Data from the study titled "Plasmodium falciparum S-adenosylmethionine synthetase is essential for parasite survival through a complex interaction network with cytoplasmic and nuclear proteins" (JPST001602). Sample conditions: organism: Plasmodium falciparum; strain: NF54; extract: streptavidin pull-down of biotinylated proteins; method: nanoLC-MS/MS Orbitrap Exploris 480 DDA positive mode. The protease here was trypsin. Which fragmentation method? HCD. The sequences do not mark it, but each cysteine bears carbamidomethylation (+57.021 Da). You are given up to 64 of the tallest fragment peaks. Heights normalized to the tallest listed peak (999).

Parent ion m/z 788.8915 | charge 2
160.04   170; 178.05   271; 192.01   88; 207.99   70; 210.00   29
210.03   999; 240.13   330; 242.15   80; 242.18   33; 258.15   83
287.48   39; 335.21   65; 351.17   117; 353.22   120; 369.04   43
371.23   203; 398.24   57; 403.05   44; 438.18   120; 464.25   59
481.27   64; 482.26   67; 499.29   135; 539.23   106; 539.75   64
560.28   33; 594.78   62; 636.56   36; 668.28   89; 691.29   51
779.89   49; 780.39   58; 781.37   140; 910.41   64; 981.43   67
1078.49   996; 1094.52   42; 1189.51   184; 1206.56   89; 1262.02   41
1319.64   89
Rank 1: EKLQPAEIETCMK [confident]
Precursor mass error: +3.0 ppm | Explained intensity: 59% | Bond coverage: 9 of 12 | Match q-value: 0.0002
Annotation: 240.13 [b2-H2O], 242.15 [internal LQ], 258.15 [b2], 353.22 [b3-H2O], 371.23 [b3], 438.18 [y3], 481.27 [b4-H2O], 482.26 [b4-NH3], 499.29 [b4], 539.23 [y4], 539.75 [y9(2+)], 594.78 [y10-H2O(2+)], 668.28 [y5], 779.89 [prec-H2O(2+)], 780.39 [prec-NH3(2+)], 781.37 [y6], 910.41 [y7], 981.43 [y8], 1078.49 [y9], 1189.51 [y10-NH3], 1206.56 [y10], 1319.64 [y11]